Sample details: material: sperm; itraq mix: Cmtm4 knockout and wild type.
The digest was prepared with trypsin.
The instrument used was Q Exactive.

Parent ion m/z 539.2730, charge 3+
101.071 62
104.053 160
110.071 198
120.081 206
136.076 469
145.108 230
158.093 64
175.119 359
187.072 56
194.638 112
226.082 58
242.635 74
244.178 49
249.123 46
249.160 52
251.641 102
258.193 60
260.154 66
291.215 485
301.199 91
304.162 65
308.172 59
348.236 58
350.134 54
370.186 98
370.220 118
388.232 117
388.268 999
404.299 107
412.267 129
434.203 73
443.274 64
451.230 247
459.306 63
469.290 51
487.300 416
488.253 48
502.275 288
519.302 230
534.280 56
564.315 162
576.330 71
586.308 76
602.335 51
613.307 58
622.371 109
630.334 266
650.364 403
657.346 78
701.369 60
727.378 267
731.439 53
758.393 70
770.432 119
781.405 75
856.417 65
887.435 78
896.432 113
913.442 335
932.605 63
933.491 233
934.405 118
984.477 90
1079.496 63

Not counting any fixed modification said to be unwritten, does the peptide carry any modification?
Yes, modified as follows: an iTRAQ 4-plex tag on the N-terminus and an iTRAQ 4-plex tag on K12.

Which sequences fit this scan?
#1 (itraq4)-LTQYMDGSGMPK(itraq4) (prob. 0.99)

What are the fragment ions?
mz,ion
101.071,imm(Q)
104.053,imm(M)
136.076,imm(Y)
145.108,tag ion
194.638,y2^2
258.193,b1
291.215,y1
388.268,y2
459.306,a3
469.290,b3-18
487.300,b3
576.330,y4
622.371,a4
650.364,b4
781.405,b5
896.432,b6
1079.496,b9-18

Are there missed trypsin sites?
Zero missed sites.